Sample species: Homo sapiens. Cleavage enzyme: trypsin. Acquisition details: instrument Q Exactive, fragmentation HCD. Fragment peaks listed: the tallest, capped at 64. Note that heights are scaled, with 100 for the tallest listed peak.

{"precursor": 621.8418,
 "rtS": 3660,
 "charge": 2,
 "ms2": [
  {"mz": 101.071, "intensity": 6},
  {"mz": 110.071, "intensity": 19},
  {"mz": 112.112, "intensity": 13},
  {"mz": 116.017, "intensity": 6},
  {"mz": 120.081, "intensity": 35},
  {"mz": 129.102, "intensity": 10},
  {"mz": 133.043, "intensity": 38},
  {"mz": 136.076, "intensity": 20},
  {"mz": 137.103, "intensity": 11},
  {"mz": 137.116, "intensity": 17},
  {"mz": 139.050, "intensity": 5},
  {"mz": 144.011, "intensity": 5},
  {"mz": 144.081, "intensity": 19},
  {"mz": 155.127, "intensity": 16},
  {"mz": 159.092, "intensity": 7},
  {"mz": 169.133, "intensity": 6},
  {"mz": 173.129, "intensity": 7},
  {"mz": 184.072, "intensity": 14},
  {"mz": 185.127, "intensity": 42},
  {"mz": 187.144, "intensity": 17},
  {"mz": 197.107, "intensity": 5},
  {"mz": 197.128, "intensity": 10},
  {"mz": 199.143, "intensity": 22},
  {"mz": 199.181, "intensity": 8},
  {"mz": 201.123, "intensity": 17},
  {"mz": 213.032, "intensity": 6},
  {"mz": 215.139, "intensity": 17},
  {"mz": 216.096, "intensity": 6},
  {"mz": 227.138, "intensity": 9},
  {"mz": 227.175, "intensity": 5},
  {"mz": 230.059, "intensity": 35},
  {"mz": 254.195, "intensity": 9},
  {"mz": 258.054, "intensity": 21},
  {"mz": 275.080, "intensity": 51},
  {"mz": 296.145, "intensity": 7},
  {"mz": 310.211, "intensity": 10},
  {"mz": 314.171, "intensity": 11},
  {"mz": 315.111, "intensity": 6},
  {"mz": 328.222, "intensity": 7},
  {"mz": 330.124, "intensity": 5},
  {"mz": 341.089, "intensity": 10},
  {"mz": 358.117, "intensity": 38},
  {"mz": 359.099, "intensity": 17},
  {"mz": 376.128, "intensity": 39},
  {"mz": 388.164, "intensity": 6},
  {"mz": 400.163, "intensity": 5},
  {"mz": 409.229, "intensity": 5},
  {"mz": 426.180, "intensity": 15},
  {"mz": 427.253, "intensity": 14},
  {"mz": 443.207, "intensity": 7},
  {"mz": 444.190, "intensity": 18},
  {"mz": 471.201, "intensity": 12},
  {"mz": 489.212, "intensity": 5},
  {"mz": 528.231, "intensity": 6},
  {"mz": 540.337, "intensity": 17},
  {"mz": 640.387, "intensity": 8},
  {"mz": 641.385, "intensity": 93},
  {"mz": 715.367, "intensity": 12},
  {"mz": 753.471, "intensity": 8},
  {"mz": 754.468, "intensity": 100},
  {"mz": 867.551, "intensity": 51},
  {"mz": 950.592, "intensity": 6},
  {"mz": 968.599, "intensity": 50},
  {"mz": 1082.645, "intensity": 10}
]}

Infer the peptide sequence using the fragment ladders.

Charge 2+ and m/z 621.8418 put the neutral mass of the precursor at 1241.669 Da.

Series: y; read from: C-terminus; start: water plus a proton (19.018):
y1 185.127: +166.109 = R(+10.01)
y2 314.171: +129.044 = E
y3 427.253: +113.082 = L/I
y4 540.337: +113.084 = L/I
y5 641.385: +101.048 = T
y6 754.468: +113.083 = L/I
y7 867.551: +113.083 = L/I
y8 968.599: +101.048 = T
y9 1082.645: +114.046 = N
Last y ion to whole peptide (MH+): 160.03 = C(+57.02)

b ladder, read from the N-terminal end, beginning with a proton (1.007):
b2 275.080: +274.073 = a gap (could be C(+57.02) + N, in either order)
b3 376.128: +101.048 = T
b4 489.212: +113.084 = L/I

We match the spectrum to C(cam)NTLITLIER(+10), calculated mass 1241.668 Da. The steps do not tell L from I, so the letters chosen there are not shown by the ladders.

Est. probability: 0.99
Fragment annotation: 133.04 [a1], 185.13 [y1], 187.14 [int TL-CO], 197.13 [int TL-H2O], 199.18 [int LI-CO], 215.14 [int TL], 216.10 [int NT], 227.18 [int LI], 258.05 [b2-NH3], 275.08 [b2], 310.21 [int TLI-H2O], 314.17 [y2], 328.22 [int TLI], 358.12 [b3-H2O], 359.10 [b3-NH3], 376.13 [b3], 427.25 [y3], 471.20 [b4-H2O], 489.21 [b4], 540.34 [y4], 641.39 [y5], 754.47 [y6], 867.55 [y7], 950.59 [y8-H2O], 968.60 [y8], 1082.65 [y9]